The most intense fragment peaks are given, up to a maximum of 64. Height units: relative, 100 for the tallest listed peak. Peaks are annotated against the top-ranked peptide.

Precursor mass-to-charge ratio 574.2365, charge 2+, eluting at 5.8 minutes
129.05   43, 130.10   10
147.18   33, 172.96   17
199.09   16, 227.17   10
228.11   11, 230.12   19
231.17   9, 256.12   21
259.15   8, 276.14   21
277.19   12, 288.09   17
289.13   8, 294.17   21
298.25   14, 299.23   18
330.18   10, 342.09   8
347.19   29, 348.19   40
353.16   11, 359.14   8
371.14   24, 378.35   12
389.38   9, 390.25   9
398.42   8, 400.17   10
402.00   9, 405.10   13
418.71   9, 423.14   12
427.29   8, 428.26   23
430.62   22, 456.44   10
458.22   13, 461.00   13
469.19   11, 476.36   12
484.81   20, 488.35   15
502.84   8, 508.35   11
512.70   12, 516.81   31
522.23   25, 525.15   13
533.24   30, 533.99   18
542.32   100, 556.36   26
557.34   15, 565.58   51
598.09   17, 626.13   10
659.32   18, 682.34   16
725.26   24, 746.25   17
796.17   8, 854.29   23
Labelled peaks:
ion	m/z
y1	147.18
y2	294.17
y3	423.14
y4	522.23
y5	659.32
y5 2+	330.18
y6	746.25
y8 2+	488.35
y9 2+	516.81
b2	172.96
b3	288.09
b4	402.00
b6	626.13
b7	725.26
b8	854.29
y1-H2O	129.05
y2-H2O	276.14
p-H2O 2+	565.58
Shortlist:
  DGDNSHVEM[+15.9949]K | 99%
PTMs: oxidation on M9; Theoretical neutral mass: 1146.4612 Da; Mass error: -2.4 ppm; Intensity explained: 35%; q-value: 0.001; Protein match: Transferrin receptor protein 1 (TFRC, P02786); Protein positions: 30-39; Taxon: Homo sapiens; Stretches of unproven order: none

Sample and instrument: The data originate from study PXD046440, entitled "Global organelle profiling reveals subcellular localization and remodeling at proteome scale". Species listed for the study: Homo sapiens and Human coronavirus OC43. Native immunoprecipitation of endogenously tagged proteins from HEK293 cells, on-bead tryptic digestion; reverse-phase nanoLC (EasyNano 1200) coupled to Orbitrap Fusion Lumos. Digestion was done with trypsin. The mass spectrometer used was Orbitrap Fusion Lumos, with HCD as the fragmentation method. The fragment scans are low resolution (about ±0.5 m/z).